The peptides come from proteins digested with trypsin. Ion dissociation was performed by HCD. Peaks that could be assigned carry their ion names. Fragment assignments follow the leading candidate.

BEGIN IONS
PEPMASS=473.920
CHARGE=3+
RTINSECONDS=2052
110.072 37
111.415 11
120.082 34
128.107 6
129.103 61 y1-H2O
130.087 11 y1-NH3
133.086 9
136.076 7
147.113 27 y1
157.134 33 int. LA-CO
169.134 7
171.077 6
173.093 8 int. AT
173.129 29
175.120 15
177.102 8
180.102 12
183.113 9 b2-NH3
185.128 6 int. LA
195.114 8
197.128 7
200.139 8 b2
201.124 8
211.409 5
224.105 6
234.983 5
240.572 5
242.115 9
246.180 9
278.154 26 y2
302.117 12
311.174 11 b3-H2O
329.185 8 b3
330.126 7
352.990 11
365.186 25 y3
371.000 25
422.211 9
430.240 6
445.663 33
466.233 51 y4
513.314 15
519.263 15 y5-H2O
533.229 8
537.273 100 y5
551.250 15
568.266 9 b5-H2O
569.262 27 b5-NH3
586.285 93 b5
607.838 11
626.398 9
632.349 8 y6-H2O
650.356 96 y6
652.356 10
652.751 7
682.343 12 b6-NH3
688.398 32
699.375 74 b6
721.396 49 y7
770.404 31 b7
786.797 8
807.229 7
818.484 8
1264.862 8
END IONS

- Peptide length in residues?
  13 residues long.

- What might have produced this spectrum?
  KAEEQLALATSMK
Match confidence: 90%

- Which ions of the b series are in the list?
  b2, b3, b5, b6 and b7.

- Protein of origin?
  Neutrophil cytosol factor 2 (NCF2, P19878), residues 139 to 151.